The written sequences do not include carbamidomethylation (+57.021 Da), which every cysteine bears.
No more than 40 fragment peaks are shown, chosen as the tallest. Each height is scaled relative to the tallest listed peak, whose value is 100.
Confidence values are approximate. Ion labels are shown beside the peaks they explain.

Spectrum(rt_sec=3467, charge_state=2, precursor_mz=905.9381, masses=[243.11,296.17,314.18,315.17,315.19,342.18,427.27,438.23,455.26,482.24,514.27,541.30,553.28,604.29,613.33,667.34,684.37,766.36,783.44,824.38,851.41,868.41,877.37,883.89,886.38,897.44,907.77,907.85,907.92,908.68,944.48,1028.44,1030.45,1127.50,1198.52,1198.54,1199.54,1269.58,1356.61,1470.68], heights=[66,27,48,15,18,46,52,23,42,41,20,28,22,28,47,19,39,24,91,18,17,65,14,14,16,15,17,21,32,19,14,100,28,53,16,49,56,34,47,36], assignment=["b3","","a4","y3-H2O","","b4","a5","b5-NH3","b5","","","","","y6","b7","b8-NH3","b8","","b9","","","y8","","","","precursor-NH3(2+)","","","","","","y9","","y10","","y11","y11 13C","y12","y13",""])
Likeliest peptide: ANGVISAAVCYTGDVADK
Estimated confidence: 0.99
Theoretical neutral mass: 1809.8567 Da | Mass error: +2.7 ppm | Share of listed intensity explained: 68% | Bond coverage: 9 of 17 | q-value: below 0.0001 | Order not shown by the fragments: A1-G3, Y11-T12, G13-K18

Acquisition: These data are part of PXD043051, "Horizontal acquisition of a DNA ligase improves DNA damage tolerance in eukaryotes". Material from Adineta vaga was analysed. Experimental condition: material: whole animal soluble protein extract. Cleaved with trypsin. MS instrument: timsTOF Pro.